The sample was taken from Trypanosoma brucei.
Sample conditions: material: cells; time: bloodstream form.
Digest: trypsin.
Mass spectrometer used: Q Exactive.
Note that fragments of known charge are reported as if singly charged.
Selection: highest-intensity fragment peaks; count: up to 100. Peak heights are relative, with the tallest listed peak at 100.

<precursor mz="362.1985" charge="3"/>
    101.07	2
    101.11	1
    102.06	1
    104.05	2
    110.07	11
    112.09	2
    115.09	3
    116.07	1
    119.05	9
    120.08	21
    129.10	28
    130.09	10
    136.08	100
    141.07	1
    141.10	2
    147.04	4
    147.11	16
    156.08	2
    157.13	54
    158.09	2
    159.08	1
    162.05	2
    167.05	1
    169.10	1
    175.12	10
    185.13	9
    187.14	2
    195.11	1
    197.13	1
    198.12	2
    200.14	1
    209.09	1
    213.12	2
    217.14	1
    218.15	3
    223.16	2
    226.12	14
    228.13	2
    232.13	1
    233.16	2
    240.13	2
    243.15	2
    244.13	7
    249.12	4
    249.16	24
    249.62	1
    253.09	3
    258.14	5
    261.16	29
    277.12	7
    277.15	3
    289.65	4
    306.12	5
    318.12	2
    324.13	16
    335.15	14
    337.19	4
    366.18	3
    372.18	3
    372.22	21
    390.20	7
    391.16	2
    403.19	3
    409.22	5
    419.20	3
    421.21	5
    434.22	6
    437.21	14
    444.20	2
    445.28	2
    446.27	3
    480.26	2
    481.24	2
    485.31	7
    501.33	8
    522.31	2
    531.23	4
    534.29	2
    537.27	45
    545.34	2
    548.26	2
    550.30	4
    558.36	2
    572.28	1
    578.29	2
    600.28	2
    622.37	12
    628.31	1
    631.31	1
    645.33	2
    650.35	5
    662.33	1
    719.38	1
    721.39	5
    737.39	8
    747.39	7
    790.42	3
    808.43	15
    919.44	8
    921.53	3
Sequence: YIADHLPQK (very strong, 99%)
Mods: none
Chemical formula: C50H77N13O14
Calculated monoisotopic mass: 1083.5713 Da
Precursor error: +2.2 ppm
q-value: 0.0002
Peak assignments:
imm. Q	101.07
imm. K	101.11
imm. H	110.07
y1-H2O	129.10
y1-NH3	130.09
imm. Y	136.08
y1	147.11
a2	249.16
y2-NH3	258.14
b2	277.15
int. ADH	324.13
int. DHL	366.18
y3	372.22
int. IADH	437.21
y4	485.31
a5	572.28
b5	600.28
y5	622.37
y6-H2O	719.38
y6	737.39
y7-H2O	790.42
y7	808.43